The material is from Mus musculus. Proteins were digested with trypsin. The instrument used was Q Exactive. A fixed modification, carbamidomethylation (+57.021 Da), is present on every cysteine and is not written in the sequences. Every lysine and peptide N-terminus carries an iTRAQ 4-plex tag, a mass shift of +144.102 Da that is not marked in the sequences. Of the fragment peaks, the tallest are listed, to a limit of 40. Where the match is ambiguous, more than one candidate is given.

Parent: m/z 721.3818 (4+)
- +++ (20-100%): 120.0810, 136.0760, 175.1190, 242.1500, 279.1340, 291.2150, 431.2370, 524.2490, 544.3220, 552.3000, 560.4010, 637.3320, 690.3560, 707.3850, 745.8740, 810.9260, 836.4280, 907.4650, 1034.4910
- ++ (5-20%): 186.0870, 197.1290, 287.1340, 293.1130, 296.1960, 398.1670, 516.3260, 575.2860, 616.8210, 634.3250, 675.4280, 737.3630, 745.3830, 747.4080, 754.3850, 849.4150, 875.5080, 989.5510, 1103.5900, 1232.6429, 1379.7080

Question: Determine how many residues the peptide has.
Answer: The peptide is 22 residues long.

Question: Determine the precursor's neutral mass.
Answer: By the relation M = (m/z − 1.00728) × 4, M is 2881.498 Da.

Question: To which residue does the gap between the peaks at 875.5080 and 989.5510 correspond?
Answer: The separation is 114.0430, consistent with asparagine (N) at residue mass 114.0429.

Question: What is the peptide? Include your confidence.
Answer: GTQLYEANQLLQFENNAEDLKR
Match probability: 90%
Lower-ranked matches: none in contention

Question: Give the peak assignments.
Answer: [(120.0810, "Imm-F"), (136.0760, "Imm-Y"), (175.1190, "y_1"), (186.0870, "internal AN"), (242.1500, "internal QL"), (293.1130, "internal YE"), (431.2370, "b_3"), (516.3260, "a_4"), (544.3220, "b_4"), (552.3000, "y_8++"), (560.4010, "y_3"), (616.8210, "y_9++"), (675.4280, "y_4"), (690.3560, "y_10++"), (707.3850, "b_5"), (745.3830, "y_11-H2O++"), (745.8740, "y_11-NH3++"), (754.3850, "y_11++"), (810.9260, "y_12++"), (836.4280, "b_6"), (875.5080, "y_6"), (907.4650, "b_7"), (989.5510, "y_7"), (1103.5900, "y_8"), (1232.6429, "y_9"), (1379.7080, "y_10")]